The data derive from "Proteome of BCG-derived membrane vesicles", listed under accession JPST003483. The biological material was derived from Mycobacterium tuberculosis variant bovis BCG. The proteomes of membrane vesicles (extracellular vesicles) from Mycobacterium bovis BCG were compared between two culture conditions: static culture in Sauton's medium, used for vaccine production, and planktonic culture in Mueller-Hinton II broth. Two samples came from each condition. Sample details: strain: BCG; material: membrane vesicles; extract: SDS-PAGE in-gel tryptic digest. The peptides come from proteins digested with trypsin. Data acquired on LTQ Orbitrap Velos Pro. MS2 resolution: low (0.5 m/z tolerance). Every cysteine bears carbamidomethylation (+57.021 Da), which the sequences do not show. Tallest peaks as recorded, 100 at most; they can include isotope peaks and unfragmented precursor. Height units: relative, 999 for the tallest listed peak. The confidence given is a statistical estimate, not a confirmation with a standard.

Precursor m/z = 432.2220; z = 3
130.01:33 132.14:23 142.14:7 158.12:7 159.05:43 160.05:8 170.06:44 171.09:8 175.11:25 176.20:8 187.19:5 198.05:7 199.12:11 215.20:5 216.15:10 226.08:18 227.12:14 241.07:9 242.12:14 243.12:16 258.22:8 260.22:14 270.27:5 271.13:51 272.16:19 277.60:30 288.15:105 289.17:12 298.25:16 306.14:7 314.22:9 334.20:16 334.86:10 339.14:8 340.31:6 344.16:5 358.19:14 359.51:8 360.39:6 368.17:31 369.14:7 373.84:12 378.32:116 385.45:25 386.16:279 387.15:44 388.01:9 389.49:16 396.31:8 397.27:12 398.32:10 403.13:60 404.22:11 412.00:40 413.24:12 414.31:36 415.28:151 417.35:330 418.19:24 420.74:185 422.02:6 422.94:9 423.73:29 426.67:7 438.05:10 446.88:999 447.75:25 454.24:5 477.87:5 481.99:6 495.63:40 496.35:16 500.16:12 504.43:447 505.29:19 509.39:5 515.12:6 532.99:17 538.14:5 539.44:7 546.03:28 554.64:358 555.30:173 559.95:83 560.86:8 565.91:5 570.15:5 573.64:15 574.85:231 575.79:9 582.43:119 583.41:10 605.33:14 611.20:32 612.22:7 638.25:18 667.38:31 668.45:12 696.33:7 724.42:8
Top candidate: WTDPQLHELR - firm, 99%
Chemical formula: C58H87N17O17; Theoretical neutral mass: 1293.6466 Da; Explained intensity: 56%; Bond coverage: 5 of 9; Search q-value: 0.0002
Fragment matches: 175.11 -> y1, 288.15 -> b2 or y2, 386.16 -> b3-NH3, 387.15 -> b3-NH3 13C, 403.13 -> b3, 404.22 -> b3 13C, 417.35 -> y3, 418.19 -> y3 13C, 446.88 -> y7 2+, 504.43 -> y8 2+ or b8 2+, 554.64 -> y9 2+, 611.20 -> b5-NH3, 612.22 -> b5-NH3 13C, 667.38 -> y5, 668.45 -> y5 13C